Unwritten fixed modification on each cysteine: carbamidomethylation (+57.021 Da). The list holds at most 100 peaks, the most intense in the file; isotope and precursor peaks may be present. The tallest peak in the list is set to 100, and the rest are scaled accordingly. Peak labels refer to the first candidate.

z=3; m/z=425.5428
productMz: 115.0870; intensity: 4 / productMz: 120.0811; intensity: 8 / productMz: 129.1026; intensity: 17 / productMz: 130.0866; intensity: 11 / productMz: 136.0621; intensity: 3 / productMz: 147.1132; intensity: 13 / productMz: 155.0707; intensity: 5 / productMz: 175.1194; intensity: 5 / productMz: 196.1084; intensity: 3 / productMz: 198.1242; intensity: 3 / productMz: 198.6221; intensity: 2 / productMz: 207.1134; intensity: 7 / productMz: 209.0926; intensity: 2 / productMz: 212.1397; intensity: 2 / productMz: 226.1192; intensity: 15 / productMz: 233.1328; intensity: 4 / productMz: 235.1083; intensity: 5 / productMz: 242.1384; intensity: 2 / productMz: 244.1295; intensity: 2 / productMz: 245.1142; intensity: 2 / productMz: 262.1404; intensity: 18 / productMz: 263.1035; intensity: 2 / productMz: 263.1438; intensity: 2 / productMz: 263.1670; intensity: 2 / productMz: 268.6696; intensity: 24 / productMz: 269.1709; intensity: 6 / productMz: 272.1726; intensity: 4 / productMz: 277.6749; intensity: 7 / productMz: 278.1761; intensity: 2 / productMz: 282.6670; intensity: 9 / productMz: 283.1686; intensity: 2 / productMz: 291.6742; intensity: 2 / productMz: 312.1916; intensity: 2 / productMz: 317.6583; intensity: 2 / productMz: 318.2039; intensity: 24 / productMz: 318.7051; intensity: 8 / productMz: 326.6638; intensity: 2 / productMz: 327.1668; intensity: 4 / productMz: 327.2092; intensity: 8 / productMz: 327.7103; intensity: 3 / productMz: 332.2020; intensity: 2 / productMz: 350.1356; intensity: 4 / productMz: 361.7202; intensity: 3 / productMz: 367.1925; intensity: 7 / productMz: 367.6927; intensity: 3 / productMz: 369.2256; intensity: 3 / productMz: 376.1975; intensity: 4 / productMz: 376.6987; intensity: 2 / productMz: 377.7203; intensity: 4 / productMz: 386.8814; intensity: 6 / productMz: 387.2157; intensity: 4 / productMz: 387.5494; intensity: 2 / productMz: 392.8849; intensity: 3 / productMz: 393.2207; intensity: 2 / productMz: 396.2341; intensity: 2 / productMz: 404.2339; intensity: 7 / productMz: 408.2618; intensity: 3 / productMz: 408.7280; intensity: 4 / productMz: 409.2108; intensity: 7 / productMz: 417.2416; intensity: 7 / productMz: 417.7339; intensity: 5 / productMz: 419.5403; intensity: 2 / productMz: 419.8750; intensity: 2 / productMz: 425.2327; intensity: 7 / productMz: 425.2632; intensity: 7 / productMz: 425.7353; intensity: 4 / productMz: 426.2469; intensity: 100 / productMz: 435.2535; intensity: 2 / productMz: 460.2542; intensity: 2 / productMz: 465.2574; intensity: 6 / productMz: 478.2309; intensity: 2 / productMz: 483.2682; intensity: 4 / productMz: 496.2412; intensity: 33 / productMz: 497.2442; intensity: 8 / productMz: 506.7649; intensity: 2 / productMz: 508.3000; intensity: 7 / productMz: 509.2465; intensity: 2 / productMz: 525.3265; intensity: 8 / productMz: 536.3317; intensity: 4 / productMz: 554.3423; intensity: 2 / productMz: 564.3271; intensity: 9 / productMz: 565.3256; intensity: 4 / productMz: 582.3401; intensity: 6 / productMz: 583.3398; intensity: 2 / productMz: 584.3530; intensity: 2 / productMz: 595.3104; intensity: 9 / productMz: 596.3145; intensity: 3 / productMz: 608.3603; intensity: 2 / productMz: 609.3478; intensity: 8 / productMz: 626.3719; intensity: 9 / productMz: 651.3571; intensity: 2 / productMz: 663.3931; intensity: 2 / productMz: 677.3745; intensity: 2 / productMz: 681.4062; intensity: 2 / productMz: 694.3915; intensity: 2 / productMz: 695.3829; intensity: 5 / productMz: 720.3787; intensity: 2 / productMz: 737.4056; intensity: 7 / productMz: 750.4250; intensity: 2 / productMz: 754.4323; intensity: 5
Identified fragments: 147.11 y1 +K | 262.14 y2 +D | 409.21 y3 +F | 496.24 y4 +S | 595.31 y5 +V | 509.25 y8++ +RS(ph)V | 129.10 y1-H2O | 130.09 y1-NH3 | 244.13 y2-H2O | 245.11 y2-NH3 | 478.23 y4-H2O | 460.25 y8-H3PO4++ | 396.23 b3-H2O | 198.62 b3-H2O++ | 483.27 b4-H3PO4 | 242.14 b4-H3PO4++ | 582.34 b5-H3PO4 | 291.67 b5-H3PO4++ | 681.41 b6-H3PO4 | 392.88 prec-H3PO4+++ | 419.54 prec-H2O+++ | 350.14 internal SFD | 120.08 Imm-F | 263.14 y2 13C | 393.22 prec-H3PO4+++ 13C | 419.88 prec-H2O+++ 13C | 497.24 y4 13C | 583.34 b5-H3PO4 13C | 596.31 y5 13C
Best match: EKRS(ph)VVSFDK [confident, 99%]
Molecular formula: C52H88N15O20P | Precursor error: -0.2 ppm | Intensity explained: 28% | Measured neutral mass: 1273.607 Da

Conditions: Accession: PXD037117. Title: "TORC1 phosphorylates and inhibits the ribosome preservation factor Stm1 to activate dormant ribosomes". Organisms in this study: Saccharomyces cerevisiae and Homo sapiens. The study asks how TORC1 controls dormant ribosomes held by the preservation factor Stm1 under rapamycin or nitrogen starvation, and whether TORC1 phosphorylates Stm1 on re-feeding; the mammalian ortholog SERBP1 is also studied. The data come from Orbitrap Fusion Lumos.